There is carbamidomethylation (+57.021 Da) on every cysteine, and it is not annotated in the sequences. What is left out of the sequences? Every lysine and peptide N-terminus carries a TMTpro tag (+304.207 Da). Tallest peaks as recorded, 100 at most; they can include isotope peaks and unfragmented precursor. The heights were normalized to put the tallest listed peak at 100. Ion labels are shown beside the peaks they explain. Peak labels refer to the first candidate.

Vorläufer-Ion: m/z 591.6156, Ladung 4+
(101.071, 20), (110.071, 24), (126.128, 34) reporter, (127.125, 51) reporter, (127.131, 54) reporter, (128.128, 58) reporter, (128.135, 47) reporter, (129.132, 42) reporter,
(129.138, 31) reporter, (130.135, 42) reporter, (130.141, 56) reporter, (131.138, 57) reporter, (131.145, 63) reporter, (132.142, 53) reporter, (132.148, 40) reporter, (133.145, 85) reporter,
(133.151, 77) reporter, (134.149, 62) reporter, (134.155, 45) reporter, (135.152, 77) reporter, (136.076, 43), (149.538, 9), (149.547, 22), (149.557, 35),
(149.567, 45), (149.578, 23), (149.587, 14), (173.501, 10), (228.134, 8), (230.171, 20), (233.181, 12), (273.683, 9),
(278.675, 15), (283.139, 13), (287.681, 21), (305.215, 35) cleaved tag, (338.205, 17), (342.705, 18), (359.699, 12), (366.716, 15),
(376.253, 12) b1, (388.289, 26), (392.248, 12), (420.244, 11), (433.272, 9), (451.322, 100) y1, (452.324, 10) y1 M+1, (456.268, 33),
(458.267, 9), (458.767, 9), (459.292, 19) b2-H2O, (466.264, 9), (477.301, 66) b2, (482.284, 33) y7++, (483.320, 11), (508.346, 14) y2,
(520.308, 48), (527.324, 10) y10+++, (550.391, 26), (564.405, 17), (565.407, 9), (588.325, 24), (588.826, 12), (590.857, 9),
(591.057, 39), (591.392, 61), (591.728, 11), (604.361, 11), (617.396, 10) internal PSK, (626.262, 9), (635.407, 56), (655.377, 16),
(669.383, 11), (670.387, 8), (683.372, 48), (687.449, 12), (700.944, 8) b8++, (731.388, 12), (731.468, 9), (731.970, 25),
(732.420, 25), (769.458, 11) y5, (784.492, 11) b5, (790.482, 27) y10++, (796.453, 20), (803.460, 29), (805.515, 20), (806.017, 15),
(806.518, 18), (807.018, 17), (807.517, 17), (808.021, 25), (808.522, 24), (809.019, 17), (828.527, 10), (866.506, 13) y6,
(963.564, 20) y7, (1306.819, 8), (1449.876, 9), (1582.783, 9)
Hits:
- ATPPIPSKPPGGFGK (prob. 99%)
Mods: only the fixed ones
Molecular formula: C92[13C]21H182N20[15N]6O27
Monoisotopic mass: 2362.4194 Da
Bonds covered: 8 of 14
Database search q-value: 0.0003
Species: Mus musculus
Residues whose order the peaks leave open: P3-I5, P6-K8, G11-F13
Likely interfering peptide: DLAAGAVPANLKPSK (4+, m/z 591.87): 604.361 b3; 635.407 y3; 732.420 b5; 803.460 b6

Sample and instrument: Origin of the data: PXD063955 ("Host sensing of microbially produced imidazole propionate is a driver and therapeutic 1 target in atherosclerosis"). The analysed material came from Mus musculus. Enzymatic digestion was performed using trypsin. Setup: Orbitrap Fusion, HCD.